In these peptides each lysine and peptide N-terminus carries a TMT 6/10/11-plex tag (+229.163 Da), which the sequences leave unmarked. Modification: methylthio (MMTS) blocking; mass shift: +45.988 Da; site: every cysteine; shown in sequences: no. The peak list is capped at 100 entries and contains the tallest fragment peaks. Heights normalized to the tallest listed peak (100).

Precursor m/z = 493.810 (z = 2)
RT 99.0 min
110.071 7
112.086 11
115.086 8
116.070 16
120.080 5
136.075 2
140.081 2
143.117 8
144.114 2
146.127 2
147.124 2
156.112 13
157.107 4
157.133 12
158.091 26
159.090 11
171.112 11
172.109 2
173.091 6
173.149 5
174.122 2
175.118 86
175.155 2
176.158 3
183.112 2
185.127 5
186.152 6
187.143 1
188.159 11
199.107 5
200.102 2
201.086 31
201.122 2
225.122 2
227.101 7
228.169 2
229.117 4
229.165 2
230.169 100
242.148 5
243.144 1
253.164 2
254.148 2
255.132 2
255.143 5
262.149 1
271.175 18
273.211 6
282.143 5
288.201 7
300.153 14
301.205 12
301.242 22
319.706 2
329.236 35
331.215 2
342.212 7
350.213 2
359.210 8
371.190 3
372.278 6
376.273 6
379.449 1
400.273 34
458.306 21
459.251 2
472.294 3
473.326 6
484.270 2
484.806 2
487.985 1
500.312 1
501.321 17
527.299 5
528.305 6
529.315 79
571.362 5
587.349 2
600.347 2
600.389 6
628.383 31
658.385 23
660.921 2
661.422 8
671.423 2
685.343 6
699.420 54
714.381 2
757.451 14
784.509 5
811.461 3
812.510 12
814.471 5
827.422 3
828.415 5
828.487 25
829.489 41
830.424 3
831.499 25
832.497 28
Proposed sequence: VAEVALR
Match probability: 50%
Not ruled out: VAEVAIR, probability 45%
Mass alone cannot separate the I and L versions.
Measured neutral mass: 985.605 Da
Labelled peaks (best match):
230.169	cleaved tag
175.118	y1
529.315	b3
699.420	b5
329.236	b1
400.273	b2
628.383	b4
201.086	int(AE)
158.091	y1-NH3
658.385	y6
301.242	a1
458.306	y4
271.175	y2-NH3
501.321	a3
300.153	int(AEV)
157.133	int(AL-CO)
812.510	b6
171.112	int(VA)
112.086	immonium R-NH3
143.117	int(VA-CO)
342.212	y3-NH3
288.201	y2
173.091	int(AE-CO)
372.278	a2
600.389	a4
185.127	int(AL)
784.509	a6
282.143	int(AEV-H2O)
157.107	y1-H2O
229.117	int(EV)
371.190	int(AEVA)
484.806	precursor-H2O++
201.122	int(EV-CO)
671.423	a5
587.349	y5

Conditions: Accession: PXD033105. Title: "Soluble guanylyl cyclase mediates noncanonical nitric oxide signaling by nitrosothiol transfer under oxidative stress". The study's record names Mus musculus and Rattus norvegicus. The proteins had been digested by trypsin. Note that the instrument was Q Exactive HF.